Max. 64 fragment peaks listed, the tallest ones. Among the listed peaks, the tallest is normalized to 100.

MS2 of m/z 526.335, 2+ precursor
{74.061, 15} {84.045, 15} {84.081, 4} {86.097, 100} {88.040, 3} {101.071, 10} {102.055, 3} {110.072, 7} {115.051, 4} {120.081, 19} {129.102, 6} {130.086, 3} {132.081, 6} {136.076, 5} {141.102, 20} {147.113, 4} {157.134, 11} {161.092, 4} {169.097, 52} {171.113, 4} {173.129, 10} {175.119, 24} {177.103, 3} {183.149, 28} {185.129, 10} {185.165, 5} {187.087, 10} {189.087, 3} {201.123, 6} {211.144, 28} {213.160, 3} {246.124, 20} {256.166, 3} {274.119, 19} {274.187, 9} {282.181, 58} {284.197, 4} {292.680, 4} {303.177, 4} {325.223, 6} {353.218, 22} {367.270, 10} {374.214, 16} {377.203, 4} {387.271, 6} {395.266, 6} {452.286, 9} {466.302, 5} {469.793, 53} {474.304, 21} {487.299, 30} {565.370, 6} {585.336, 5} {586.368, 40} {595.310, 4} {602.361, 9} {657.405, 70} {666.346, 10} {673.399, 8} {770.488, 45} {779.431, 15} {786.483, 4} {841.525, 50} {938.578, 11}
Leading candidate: LAPIVALAQR, probability 60% or LAPIAVLAQR, probability 35%
Two adjacent residues could be the other way round.
Precursor neutral mass: 1050.655 Da
Annotation under the best match:
{74.061, 15} [?] {84.045, 15} [immonium Q-NH3] {84.081, 4} [?] {86.097, 100} [immonium L/I] {88.040, 3} [?] {101.071, 10} [immonium Q] {102.055, 3} [?] {110.072, 7} [?] {115.051, 4} [?] {120.081, 19} [?] {129.102, 6} [?] {130.086, 3} [?] {132.081, 6} [?] {136.076, 5} [?] {141.102, 20} [internal AP-CO] {147.113, 4} [?] {157.134, 11} [a2] {161.092, 4} [?] {169.097, 52} [internal AP] {171.113, 4} [internal VA] {173.129, 10} [?] {175.119, 24} [y1] {177.103, 3} [?] {183.149, 28} [internal PI-CO] {185.129, 10} [b2] {185.165, 5} [internal IV-CO] {187.087, 10} [?] {189.087, 3} [?] {201.123, 6} [?] {211.144, 28} [internal PI] {213.160, 3} [internal IV] {246.124, 20} [?] {256.166, 3} [internal ALA] {274.119, 19} [?] {274.187, 9} [?] {282.181, 58} [b3] {284.197, 4} [internal IVA] {292.680, 4} [?] {303.177, 4} [y2] {325.223, 6} [?] {353.218, 22} [?] {367.270, 10} [a4] {374.214, 16} [y3] {377.203, 4} [?] {387.271, 6} [?] {395.266, 6} [b4] {452.286, 9} [?] {466.302, 5} [?] {469.793, 53} [y9^2+] {474.304, 21} [?] {487.299, 30} [y4] {565.370, 6} [b6] {585.336, 5} [?] {586.368, 40} [?] {595.310, 4} [?] {602.361, 9} [?] {657.405, 70} [y6] {666.346, 10} [?] {673.399, 8} [?] {770.488, 45} [y7] {779.431, 15} [?] {786.483, 4} [?] {841.525, 50} [?] {938.578, 11} [y9]
Apparently also in the isolation window: SWLAFATEK, 2+, precursor 526.77. Ions: y1 147.113, b2 274.119, y3 377.203, y5 595.310, y6 666.346, y7 779.431

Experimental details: The sample comes from Cupriavidus necator H16. Recorded for this sample: strain: H16 (DSM 428); genome: GCA_000009285.2; material: whole cells; setting: chemostat steady state; medium: minimal medium, ammonium limitation (fructose carbon source); dilution rate: 0.20 per hour. Cleavage enzyme: trypsin. Precursors were fragmented using HCD; instrument: Q Exactive HF.